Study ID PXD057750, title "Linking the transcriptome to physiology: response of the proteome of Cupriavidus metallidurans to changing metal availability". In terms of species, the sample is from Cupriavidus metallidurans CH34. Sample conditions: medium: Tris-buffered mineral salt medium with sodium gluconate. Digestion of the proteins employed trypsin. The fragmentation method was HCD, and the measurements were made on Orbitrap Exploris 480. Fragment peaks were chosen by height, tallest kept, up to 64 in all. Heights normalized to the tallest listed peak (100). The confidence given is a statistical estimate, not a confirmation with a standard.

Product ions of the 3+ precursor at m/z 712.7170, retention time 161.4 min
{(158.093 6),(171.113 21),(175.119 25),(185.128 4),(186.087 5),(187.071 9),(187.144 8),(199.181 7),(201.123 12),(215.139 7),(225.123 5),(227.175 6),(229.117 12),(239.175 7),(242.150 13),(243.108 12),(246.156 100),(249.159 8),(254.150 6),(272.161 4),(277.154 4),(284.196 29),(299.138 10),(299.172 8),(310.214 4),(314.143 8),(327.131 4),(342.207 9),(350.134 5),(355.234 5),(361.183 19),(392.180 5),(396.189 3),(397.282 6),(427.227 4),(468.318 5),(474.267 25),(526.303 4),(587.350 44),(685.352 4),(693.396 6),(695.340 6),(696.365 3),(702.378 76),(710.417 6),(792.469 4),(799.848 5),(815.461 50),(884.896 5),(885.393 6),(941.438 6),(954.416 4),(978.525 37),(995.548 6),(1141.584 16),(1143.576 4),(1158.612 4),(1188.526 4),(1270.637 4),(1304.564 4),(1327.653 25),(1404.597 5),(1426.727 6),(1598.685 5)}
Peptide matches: {"GLLLANQVGEYYLDLLDAR": "99%"}
Chemical formula: C97H154N24O30; Precursor error: +1.4 ppm; Share of listed intensity explained: 82%; Bonds covered: 16 of 18; Protein: Glutamate synthase [NADPH] large chain (gltB, Q1LI91); Species: Cupriavidus metallidurans; Neutral mass: 2135.129 Da
Identified fragments:
y1 175.119
y2 246.156
y3 361.183
y4 474.267
y5 587.350
y6 702.378
y7 815.461
y8 978.525
y9 1141.584
y10 1270.637
y11 1327.653
y12 1426.727
b2 171.113
b3 284.196
b4 397.282
b5 468.318
b7 710.417
b10 995.548
b11 1158.612
y1-NH3 158.093
y6-NH3 685.352
b7-NH3 693.396
internal LA 185.128
internal AN 186.087
internal GE 187.071
internal LL-CO 199.181
internal LD-CO 201.123
internal LL 227.175
internal LD 229.117
internal NQ 243.108
internal YL-CO 249.159
internal YL 277.154
internal YY-CO 299.138
internal ANQ 314.143
internal YY 327.131
internal GEY 350.134
internal YLD 392.180
internal LANQ 427.227
Likely also present: LQGITLEVIIAVGHTDSFGSDKYNDR, charge 4, m/z 712.87; its peaks: b2 242.150, b3 299.172, y10 1188.526, y12 1404.597, y14 1598.685